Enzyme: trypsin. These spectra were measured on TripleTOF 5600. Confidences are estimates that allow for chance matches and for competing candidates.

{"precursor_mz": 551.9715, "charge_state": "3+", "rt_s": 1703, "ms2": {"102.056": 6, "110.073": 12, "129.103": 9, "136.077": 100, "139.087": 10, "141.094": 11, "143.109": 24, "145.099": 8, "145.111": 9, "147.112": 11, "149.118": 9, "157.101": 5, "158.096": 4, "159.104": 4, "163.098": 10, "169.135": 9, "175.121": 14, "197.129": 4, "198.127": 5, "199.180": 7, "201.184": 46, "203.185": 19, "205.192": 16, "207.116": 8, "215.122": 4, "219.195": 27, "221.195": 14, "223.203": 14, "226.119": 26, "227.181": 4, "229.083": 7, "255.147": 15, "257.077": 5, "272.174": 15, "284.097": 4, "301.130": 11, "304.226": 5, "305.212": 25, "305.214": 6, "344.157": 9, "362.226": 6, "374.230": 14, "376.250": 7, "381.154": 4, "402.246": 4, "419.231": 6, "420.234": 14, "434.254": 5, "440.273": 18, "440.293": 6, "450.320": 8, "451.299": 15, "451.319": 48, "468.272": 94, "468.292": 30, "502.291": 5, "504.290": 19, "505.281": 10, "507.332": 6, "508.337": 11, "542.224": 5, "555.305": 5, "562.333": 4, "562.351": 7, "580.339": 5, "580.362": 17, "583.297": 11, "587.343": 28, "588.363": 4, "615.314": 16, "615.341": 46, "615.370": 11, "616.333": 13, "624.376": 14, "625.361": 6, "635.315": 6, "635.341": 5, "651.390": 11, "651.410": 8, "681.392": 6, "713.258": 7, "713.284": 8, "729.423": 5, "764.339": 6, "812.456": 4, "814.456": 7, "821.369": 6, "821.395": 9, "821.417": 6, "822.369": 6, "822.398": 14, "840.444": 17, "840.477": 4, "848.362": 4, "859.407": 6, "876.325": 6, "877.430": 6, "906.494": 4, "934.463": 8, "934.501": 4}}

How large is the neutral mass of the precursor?
1652.893 Da. Working: subtract the proton mass 1.00728 from the m/z, then multiply by 3.

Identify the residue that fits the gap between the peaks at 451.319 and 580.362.
The gap equals 129.043 and corresponds to glutamate (E), which has a residue mass of 129.043.

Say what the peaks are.
451.319 [y1 +K[iTRAQ8plex]] | 580.362 [y2 +E] | 651.390 [y3 +A] | 814.456 [y4 +Y] | 468.272 [b1 +[iTRAQ8plex]-Y] | 615.341 [b2 +F] | 840.444 [b4 +PQ] | 562.351 [y2-H2O] | 440.273 [a1] | 587.343 [a2] | 812.456 [a4] | 102.056 [immonium E] | 136.077 [immonium Y] | 305.212 [cleaved tag]

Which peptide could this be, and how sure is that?
[iTRAQ8plex]-YFPQYAEK[iTRAQ8plex] (very high, 99%)